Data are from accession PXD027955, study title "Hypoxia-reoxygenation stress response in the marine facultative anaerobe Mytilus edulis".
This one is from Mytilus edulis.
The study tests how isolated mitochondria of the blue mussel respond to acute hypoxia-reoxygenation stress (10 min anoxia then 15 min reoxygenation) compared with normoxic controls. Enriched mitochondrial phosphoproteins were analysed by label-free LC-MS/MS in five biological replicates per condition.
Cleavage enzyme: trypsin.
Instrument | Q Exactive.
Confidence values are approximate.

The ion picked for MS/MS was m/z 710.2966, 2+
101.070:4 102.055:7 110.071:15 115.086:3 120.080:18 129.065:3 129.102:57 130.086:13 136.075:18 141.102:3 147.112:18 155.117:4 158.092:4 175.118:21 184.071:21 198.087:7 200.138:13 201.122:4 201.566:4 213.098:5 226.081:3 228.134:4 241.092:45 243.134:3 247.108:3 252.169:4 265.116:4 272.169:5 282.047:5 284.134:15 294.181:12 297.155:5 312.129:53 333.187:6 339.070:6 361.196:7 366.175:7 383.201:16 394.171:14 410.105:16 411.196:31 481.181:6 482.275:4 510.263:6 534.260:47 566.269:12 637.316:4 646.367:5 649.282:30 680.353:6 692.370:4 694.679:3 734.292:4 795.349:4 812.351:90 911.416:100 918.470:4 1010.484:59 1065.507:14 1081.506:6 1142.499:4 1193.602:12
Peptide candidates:
1. NS[Phospho]GAVVYDSNTGR (confident)
PTMs: phosphorylation on S2; Molecular formula: C54H87N18O25P; Calculated mass: 1418.5827 Da; Precursor mass error: -2.9 ppm; Matched intensity: 61%; Organism: Mytilus edulis; Order not shown by the fragments: N1-S2, S9-N10, T11-G12
Annotation: y1 = 175.118, y3 = 333.187, y5 = 534.260, y6 = 649.282, y7 = 812.351, y8 = 911.416, y9 = 1010.484, b2 = 282.047, b3 = 339.070, b4 = 410.105, y1-17 = 158.092, b2-98 = 184.071, b3-98 = 241.092, b4-98 = 312.129, b5-98 = 411.196, b6-98 = 510.263, int(GA-28) = 101.070, int(GA) = 129.065, int(GAV) = 228.134, immonium Y = 136.075